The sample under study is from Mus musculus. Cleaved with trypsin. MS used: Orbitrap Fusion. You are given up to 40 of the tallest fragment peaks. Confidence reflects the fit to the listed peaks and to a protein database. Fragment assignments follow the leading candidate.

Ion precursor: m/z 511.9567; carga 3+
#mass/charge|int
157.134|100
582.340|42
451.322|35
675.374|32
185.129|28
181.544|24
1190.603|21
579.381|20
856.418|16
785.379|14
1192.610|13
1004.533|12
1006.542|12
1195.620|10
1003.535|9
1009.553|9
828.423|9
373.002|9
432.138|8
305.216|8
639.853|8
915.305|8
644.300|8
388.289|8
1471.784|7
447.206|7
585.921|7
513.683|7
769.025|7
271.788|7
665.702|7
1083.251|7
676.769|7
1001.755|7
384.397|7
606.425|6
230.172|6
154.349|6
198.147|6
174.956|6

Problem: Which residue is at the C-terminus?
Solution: It is lysine (K).

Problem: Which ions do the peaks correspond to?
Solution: [(451.322, "y1 +K(+304.21)"), (579.381, "y2 +Q"), (582.340, "y7 2+"), (639.853, "y8 2+ +D"), (675.374, "y9 2+ +A"), (185.129, "b2 +AL"), (785.379, "b7"), (856.418, "b8 +A"), (157.134, "a2"), (828.423, "a8"), (305.216, "intact tag")]

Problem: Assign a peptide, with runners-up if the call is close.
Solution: {"ALADEREAVQK(+304.21)": "very strong"}

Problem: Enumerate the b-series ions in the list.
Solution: b2, b7 and b8.

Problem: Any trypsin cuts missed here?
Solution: missed=1; after R6.

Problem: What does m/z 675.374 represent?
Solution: mz=675.374; ion=y9 2+; description=the last 9 residues (ADEREAVQK), charge 2+

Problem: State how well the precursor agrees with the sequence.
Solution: The calculated m/z equals 511.9567; accordingly, the error equals 0.0 ppm.